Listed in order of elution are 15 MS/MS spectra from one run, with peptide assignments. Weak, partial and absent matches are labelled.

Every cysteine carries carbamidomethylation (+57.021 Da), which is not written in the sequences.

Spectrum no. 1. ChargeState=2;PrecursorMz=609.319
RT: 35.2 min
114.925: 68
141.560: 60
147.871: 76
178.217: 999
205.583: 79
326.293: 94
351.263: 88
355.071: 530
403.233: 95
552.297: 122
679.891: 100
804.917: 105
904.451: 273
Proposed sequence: K(+114.04)AMEAVAAQGK (prob. 60%) or another sequence or form (prob. 40%)
Fragment ions: 403.233: y4, 904.451: y9

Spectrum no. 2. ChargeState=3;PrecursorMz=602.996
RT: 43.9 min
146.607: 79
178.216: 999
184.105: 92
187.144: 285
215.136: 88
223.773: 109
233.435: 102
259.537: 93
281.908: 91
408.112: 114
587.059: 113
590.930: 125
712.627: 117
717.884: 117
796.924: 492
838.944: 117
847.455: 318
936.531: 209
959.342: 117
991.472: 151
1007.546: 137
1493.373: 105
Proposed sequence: LTGTANK(+114.04)ASLCISTKK (prob. 80%) or LTGTANKASLCISTK(+114.04)K (prob. 5%)
The fragments leave the site open.
Fragment ions for the first candidate: 936.531: y8, 1007.546: y9 +A, 717.884: y12++ +ANK(+114.04), 796.924: y14++ +GT, 847.455: y15++ +T, 215.136: b2 +LT, 838.944: y15-NH3++, 187.144: a2

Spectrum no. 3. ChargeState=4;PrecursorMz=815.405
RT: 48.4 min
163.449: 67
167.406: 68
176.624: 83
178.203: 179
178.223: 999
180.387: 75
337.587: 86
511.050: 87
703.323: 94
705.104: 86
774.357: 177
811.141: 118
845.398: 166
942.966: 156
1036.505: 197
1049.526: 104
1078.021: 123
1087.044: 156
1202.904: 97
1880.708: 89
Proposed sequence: KESKEEETSIDVAGKPNEVTK(+114.04)AAESPDQK (prob. 40%) or KESKEEETSIDVAGK(+114.04)PNEVTKAAESPDQK (prob. 10%) or another sequence or form (prob. 50%)
The fragments leave the site open.
Fragment ions for the first candidate: 703.323: y6, 774.357: y7 +A, 845.398: y8 +A, 1049.526: y19++, 1078.021: b20-NH3++, 811.141: prec-NH3++++

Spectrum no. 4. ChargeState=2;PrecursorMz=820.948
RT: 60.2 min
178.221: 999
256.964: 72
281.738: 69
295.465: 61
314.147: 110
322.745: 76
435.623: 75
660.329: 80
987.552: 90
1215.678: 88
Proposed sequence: NQALNIAWQK(+114.04)VNK (prob. 50%) or NQALNIAWQKVNK(+114.04) (prob. 5%) or another sequence or form (prob. 45%)
The fragments leave the site open.
Fragment ions for the first candidate: 987.552: y7, 314.147: b3 +NQA

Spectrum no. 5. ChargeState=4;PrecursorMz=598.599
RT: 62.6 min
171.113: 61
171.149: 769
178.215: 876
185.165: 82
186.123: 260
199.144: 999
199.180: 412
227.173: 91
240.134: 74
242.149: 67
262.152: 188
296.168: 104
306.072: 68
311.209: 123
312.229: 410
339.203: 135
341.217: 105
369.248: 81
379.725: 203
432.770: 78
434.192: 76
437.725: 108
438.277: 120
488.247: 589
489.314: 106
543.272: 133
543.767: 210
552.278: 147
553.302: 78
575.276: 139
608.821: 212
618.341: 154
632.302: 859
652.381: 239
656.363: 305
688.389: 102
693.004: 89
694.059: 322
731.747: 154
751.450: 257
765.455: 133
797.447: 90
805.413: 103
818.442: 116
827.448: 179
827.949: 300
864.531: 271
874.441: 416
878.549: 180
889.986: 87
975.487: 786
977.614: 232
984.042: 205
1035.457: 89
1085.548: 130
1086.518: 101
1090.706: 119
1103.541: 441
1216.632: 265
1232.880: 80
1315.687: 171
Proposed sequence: VVIIGAGKPAAVVLQTK(+114.04)GSPESR (prob. 99%)
Fragment ions: 262.152: y2 +SR, 488.247: y4 +PE, 575.276: y5 +S, 632.302: y6 +G, 874.441: y7 +K(+114.04), 437.725: y7++, 975.487: y8 +T, 1103.541: y9 +Q, 552.278: y9++, 1216.632: y10 +L, 608.821: y10++, 1315.687: y11 +V, 827.448: y15++, 984.042: y19++, 656.363: y19+++, 694.059: y20+++ +I, 731.747: y21+++ +I, 199.144: b2 +VV, 312.229: b3 +I, 977.614: b11, 489.314: b11++, 1085.548: y9-H2O, 1086.518: y9-NH3, 543.272: y9-H2O++, 543.767: y9-NH3++, 818.442: y15-H2O++, 171.149: a2, 171.113: internal-IG, 186.123: internal-GK, 240.134: internal-PAA, 242.149: internal-LQ, 339.203: internal-PAAV, 341.217: internal-VLQ, 827.949: y15++ iso1

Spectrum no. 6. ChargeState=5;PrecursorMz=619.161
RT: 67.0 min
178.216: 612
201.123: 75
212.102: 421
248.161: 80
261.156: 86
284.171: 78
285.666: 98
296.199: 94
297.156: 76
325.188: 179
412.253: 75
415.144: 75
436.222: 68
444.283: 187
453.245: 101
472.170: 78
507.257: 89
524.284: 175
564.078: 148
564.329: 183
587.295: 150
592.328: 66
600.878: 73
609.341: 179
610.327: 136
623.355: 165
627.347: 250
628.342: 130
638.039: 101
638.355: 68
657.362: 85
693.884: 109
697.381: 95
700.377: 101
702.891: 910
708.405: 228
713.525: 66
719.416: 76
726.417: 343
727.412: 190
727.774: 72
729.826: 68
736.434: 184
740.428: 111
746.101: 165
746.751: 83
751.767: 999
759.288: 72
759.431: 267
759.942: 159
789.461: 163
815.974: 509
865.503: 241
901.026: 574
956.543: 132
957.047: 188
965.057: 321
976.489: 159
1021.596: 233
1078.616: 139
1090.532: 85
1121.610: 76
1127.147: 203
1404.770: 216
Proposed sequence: VTIAQGGVLPNIQAVLLPKKTESHHKAK(+114.04) (prob. 65%) or VTIAQGGVLPNIQAVLLPKKTESHHK(+114.04)AK (prob. 10%) or VTIAQGGVLPNIQAVLLPK(+114.04)KTESHHKAK (prob. 5%) or VTIAQGGVLPNIQAVLLPKK(+114.04)TESHHKAK (prob. 5%)
The fragments leave the site open.
Fragment ions for the first candidate: 261.156: y1 +K(+114.04), 1404.770: y11, 702.891: y11++, 759.431: y12++ +L, 815.974: y13++ +L, 865.503: y14++ +V, 901.026: y15++ +A, 965.057: y16++ +Q, 1021.596: y17++ +I, 1078.616: y18++ +N, 719.416: y18+++, 1127.147: y19++ +P, 751.767: y19+++, 789.461: y20+++ +L, 201.123: b2 +VT, 627.347: b7, 726.417: b8 +V, 693.884: y11-H2O++, 956.543: y16-NH3++, 296.199: b3-H2O, 609.341: b7-H2O, 708.405: b8-H2O, 212.102: internal-PN, 325.188: internal-LPN, 412.253: internal-IQAV, 453.245: internal-PNIQ, 524.284: internal-PNIQA, 623.355: internal-PNIQAV, 957.047: y16-NH3++ iso1

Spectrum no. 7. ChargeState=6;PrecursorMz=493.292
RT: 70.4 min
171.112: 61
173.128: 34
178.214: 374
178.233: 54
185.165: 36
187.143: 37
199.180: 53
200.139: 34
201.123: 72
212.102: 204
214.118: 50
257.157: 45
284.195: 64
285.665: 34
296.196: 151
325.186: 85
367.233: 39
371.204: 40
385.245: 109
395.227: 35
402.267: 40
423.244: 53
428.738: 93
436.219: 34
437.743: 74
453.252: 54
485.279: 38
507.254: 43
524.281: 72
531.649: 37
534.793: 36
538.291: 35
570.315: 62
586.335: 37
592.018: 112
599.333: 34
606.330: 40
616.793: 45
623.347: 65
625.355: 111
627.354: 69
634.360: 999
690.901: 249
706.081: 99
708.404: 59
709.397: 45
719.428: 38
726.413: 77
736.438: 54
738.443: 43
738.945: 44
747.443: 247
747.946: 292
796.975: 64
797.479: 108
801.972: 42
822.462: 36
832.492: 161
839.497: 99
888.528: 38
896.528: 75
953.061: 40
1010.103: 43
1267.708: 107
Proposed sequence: VTIAQGGVLPNIQAVLLPK(+114.04)KTESHKAK (prob. 35%) or VTIAQGGVLPNIQAVLLPKKTESHK(+114.04)AK (prob. 30%) or VTIAQGGVLPNIQAVLLPKK(+114.04)TESHKAK (prob. 25%) or VTIAQGGVLPNIQAVLLPKKTESHKAK(+114.04) (prob. 10%)
The fragments leave the site open.
Fragment ions for the first candidate: 1267.708: y10, 634.360: y10++, 423.244: y10+++, 690.901: y11++ +L, 747.443: y12++ +L, 796.975: y13++ +V, 531.649: y13+++, 832.492: y14++ +A, 896.528: y15++ +Q, 953.061: y16++ +I, 1010.103: y17++ +N, 706.081: y18+++ +P, 201.123: b2 +VT, 385.245: b4 +IA, 570.315: b6 +QG, 627.354: b7 +G, 726.413: b8 +V, 839.497: b9 +L, 200.139: y2-H2O, 625.355: y10-H2O++, 738.443: y12-H2O++, 296.196: b3-H2O, 367.233: b4-H2O, 708.404: b8-H2O, 709.397: b8-NH3, 822.462: b9-NH3, 173.128: a2, 171.112: internal-AV, 212.102: internal-PN, 214.118: internal-GGV, 284.195: internal-AVL, 325.186: internal-LPN, 524.281: internal-PNIQA, 623.347: internal-PNIQAV, 738.945: y12-H2O++ iso1, 747.946: y12++ iso1, 797.479: y13++ iso1

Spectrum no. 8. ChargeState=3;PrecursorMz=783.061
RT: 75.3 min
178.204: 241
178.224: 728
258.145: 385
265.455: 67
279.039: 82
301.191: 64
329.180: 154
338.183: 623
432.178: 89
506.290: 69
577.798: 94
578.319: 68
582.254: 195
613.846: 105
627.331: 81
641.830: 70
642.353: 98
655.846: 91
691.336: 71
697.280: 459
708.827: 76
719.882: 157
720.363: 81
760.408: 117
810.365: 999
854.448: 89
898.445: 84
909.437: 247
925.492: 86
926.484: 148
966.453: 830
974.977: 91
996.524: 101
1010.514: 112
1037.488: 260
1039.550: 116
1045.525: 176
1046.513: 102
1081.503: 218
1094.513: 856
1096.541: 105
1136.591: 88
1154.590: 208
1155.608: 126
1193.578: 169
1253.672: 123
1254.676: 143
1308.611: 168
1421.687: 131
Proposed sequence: SGLAAK(+114.04)HFIDVGAGVIDEDYR (prob. 99%)
Fragment ions: 338.183: y2 +YR, 582.254: y4 +ED, 697.280: y5 +D, 810.365: y6 +I, 909.437: y7 +V, 966.453: y8 +G, 1037.488: y9 +A, 1094.513: y10 +G, 1193.578: y11 +V, 1308.611: y12 +D, 1421.687: y13 +I, 1045.525: y18++, 258.145: b3 +SGL, 329.180: b4 +A, 642.353: b6 +AK(+114.04), 926.484: b8 +HF, 1039.550: b9 +I, 1154.590: b10 +D, 577.798: b10++, 1253.672: b11 +V, 627.331: b11++, 655.846: b12++ +G, 719.882: b14++ +AG, 1136.591: b10-H2O, 760.408: b15-H2O++, 1254.676: b11 iso1

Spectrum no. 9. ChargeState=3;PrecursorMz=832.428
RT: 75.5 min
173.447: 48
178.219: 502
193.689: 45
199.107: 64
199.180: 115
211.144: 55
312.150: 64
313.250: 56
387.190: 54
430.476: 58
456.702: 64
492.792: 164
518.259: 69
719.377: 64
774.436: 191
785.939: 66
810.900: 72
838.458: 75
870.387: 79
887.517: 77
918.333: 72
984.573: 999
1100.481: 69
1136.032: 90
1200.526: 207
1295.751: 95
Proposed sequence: YSMK(+114.04)TSSAETPTIPLGSAVEAIK (prob. 60%) or another sequence or form (prob. 40%)
Fragment ions: 774.436: y8, 887.517: y9 +L, 984.573: y10 +P, 492.792: y10++, 1295.751: y13 +PTI, 1200.526: b10, 199.107: internal-TP, 211.144: internal-IP, 387.190: internal-SAVE, 518.259: internal-K(+114.04)TSS

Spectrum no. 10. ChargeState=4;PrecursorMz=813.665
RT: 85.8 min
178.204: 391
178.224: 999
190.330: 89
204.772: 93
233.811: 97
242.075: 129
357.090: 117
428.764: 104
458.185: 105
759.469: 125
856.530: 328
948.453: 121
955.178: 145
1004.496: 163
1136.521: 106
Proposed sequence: GSDEPPVFLEIHYK(+114.04)GSPNANEPPLVFVGK (prob. 60%) or another sequence or form (prob. 40%)
Fragment ions: 759.469: y7, 856.530: y8 +P, 428.764: y8++, 955.178: y25+++, 242.075: b3-H2O

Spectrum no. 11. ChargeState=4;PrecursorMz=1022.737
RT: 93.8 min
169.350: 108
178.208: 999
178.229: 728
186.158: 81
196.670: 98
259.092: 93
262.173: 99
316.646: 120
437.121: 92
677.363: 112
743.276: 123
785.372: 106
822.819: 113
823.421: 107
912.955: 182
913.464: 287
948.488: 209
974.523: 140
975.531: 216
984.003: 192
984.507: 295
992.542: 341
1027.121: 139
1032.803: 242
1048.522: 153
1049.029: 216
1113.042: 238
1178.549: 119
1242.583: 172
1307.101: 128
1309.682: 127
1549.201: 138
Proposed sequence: STVFK(+114.04)TTIPEEEEEEEEAAGVVVEEELFHQQGTPR (prob. 90%)
Fragment ions: 823.421: y7, 785.372: y13++, 912.955: y16++ +GVV, 948.488: y17++ +A, 984.003: y18++ +A, 1048.522: y19++ +E, 1113.042: y20++ +E, 1032.803: y27+++, 677.363: b5, 992.542: b8 +TTI, 974.523: b8-H2O, 975.531: b8-NH3, 743.276: internal-PEEEEE, 913.464: y16++ iso1, 984.507: y18++ iso1, 1049.029: y19++ iso1

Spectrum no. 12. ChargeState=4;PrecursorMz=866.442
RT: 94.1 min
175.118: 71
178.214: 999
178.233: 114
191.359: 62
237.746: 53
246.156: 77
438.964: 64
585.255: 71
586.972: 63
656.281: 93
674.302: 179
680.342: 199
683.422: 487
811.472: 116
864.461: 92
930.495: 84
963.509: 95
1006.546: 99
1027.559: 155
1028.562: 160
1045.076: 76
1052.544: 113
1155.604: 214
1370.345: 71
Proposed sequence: ESDTGLAPPALWDLAADK(+114.04)QTLQSEQPLQVAR (prob. 90%)
Fragment ions: 175.118: y1 +R, 246.156: y2 +A, 683.422: y6, 811.472: y7 +Q, 1027.559: y9 +SE, 1155.604: y10 +Q, 963.509: y16++, 930.495: y24+++, 674.302: b7, 1052.544: b11, 585.255: b6-H2O, 656.281: b7-H2O, 680.342: internal-PPALWD, 1028.562: y9 iso1

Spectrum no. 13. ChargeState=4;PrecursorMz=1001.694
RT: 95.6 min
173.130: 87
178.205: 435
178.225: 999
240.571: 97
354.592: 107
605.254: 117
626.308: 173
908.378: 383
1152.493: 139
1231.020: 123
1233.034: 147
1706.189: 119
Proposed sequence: GIGMGNIGPAGMGMEGIGFGINK(+114.04)M(+15.99)GGMEGPFGGGMENMGR (prob. 20%) or GIGMGNIGPAGMGMEGIGFGINK(+114.04)MGGM(+15.99)EGPFGGGMENMGR (prob. 15%) or GIGMGNIGPAGM(+15.99)GMEGIGFGINK(+114.04)MGGMEGPFGGGMENMGR (prob. 10%) or GIGMGNIGPAGMGM(+15.99)EGIGFGINK(+114.04)MGGMEGPFGGGMENMGR (prob. 10%) or another sequence or form (prob. 45%)
The fragments leave the site open.
Fragment ions for the first candidate: 908.378: y9, 1152.493: y11 +PF, 605.254: y12++ +G, 1231.020: y23++, 626.308: b7-NH3

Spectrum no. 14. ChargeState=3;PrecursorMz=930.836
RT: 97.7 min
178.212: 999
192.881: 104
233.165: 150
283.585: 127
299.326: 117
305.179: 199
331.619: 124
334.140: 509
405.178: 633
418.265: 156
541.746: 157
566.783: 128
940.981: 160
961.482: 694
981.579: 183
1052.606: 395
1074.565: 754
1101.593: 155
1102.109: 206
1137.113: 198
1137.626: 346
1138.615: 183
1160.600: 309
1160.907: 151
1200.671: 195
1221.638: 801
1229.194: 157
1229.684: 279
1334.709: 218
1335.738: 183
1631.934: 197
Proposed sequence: DAFALAK(+114.04)EKAPSIIFIDELDAIGTK (prob. 70%) or DAFALAKEK(+114.04)APSIIFIDELDAIGTK (prob. 20%)
The fragments leave the site open.
Fragment ions for the first candidate: 305.179: y3 +GTK, 418.265: y4 +I, 961.482: y9, 1074.565: y10 +I, 1221.638: y11 +F, 1334.709: y12 +I, 1101.593: y19++, 1137.113: y20++ +A, 1229.194: y22++ +AL, 334.140: b3 +DAF, 405.178: b4 +A

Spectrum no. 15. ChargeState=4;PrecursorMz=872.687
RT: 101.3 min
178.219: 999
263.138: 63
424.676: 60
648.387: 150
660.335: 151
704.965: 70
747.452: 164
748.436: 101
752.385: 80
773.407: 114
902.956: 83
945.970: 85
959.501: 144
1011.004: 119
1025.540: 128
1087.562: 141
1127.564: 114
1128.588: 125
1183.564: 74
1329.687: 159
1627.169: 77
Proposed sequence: GAHGIIVVYDVTDQESFNNVK(+114.04)QWLQEIDR (prob. 90%)
Fragment ions: 660.335: y5, 773.407: y6 +L, 959.501: y7 +W, 1087.562: y8 +Q, 1329.687: y9 +K(+114.04), 945.970: y14++, 648.387: b7, 747.452: b8 +V, 1025.540: b10 +YD

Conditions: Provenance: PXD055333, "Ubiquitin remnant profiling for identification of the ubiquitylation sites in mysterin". This sample is of Homo sapiens origin. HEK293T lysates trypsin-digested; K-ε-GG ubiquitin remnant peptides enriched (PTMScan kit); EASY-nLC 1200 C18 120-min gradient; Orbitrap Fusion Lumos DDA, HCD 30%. The sample: strain: HEK293T; material: cells; genotype: mysterin wild type overexpression; extract: K-ε-GG ubiquitin remnant peptide enrichment. Protease for the digest: trypsin. Measured on Orbitrap Fusion Lumos (HCD).